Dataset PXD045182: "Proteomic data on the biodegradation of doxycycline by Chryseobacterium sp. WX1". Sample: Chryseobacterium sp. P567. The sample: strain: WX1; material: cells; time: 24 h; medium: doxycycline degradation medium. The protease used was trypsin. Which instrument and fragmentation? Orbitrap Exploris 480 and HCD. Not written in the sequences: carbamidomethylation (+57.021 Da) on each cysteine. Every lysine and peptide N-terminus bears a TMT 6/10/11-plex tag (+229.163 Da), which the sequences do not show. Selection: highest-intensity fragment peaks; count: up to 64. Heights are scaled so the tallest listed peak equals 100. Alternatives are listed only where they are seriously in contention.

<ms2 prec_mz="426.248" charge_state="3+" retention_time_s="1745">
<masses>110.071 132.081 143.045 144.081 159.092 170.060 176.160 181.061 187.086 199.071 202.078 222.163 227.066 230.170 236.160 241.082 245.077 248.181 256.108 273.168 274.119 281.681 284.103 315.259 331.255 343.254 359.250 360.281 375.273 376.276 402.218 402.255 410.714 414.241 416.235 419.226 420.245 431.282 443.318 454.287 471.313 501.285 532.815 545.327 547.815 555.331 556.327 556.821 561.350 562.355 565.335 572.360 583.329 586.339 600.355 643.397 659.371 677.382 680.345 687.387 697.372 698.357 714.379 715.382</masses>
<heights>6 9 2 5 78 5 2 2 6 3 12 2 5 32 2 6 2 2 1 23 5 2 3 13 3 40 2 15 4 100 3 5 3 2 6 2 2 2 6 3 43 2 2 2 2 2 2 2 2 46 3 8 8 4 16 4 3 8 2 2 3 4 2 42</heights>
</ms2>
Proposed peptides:
1. GEIGEWK (prob. 80%)
Precursor neutral mass: 1275.722 Da
What each peak is: {"376.276": "y1", "562.355": "y2", "281.681": "y2++", "416.235": "b2", "586.339": "b4", "715.382": "b5", "359.250": "y1-NH3", "545.327": "y2-NH3", "273.168": "y2-NH3++", "697.372": "b5-H2O", "687.387": "a5", "420.245": "precursor-H2O+++", "159.092": "Imm-W", "230.170": "whole tag"}